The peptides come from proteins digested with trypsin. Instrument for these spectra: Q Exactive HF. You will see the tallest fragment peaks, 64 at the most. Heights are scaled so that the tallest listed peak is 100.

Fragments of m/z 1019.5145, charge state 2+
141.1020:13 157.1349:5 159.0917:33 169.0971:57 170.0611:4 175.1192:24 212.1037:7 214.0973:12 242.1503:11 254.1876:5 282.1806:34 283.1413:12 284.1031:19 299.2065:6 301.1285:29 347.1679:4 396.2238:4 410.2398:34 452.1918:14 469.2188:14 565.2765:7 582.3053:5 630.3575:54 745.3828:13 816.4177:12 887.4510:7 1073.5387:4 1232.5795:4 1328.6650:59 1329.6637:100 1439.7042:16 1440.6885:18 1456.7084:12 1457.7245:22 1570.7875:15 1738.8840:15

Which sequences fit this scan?
WNPAIQPASWAAN[Deamidated]GLLGDR
Certainty: confident

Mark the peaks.
internal-PA-CO at 141.1020, Imm-W at 159.0917, internal-PA at 169.0971, y1 at 175.1192, internal-NP at 212.1037, internal-IQ at 242.1503, internal-PAI at 282.1806, internal-NPA at 283.1413, b2-NH3 at 284.1031, b2 at 301.1285, y3 at 347.1679, internal-NPAI at 396.2238, internal-PAIQ at 410.2398, b4-NH3 at 452.1918, b4 at 469.2188, b5-NH3 at 565.2765, b5 at 582.3053, y6 at 630.3575, y7 at 745.3828, y8 at 816.4177, y9 at 887.4510, y10 at 1073.5387, y13 at 1328.6650, y14-NH3 at 1439.7042, y14 at 1456.7084

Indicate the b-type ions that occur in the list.
b2, b4 and b5.

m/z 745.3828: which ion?
Ion y7 is the peak at m/z 745.3828: the last 7 residues (NGLLGDR), charge 1+.